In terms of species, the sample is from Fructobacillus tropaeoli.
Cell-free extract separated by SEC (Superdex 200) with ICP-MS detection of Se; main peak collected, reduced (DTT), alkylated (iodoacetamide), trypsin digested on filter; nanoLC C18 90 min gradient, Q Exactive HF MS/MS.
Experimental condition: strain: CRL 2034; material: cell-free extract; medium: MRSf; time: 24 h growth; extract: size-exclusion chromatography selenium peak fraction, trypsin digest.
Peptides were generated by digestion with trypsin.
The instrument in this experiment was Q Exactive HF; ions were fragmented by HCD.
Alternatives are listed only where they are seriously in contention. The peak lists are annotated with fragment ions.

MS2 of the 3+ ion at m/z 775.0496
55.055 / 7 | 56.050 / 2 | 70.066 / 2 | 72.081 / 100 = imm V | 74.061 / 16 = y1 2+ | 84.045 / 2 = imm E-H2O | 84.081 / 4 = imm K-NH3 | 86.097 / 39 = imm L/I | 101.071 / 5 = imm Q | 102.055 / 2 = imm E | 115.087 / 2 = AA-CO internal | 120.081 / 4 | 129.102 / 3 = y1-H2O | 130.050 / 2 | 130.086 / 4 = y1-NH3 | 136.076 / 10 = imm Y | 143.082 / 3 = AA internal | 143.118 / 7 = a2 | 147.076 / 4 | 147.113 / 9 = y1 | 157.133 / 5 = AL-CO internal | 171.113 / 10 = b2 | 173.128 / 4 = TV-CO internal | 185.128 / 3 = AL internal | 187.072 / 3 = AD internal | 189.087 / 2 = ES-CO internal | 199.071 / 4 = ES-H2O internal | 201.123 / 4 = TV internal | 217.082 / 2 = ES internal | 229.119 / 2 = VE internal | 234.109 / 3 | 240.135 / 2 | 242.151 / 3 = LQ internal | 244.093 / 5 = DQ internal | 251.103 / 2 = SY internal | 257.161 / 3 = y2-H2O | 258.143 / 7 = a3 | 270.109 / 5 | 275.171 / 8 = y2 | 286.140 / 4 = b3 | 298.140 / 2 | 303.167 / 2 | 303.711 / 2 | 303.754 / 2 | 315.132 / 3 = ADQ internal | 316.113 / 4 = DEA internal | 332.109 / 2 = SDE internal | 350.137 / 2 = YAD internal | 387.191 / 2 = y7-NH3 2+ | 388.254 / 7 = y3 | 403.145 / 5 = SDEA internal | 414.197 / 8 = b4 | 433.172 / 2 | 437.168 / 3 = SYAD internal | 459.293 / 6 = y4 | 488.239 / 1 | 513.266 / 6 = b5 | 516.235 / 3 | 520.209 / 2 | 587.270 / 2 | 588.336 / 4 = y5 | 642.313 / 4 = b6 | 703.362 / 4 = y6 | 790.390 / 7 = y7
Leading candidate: VADQVESYADTVAALSDEALQK, high, 99%
PTMs: none; Monoisotopic mass: 2322.1227 Da; Mass error: +1.8 ppm; Cleavages seen: 12 of 21; From protein: Protein translocase subunit SecA (secA, A0ABM9MYS3); Neutral mass: 2322.127 Da; Residues the ladder does not order: V1-A2, S7-L15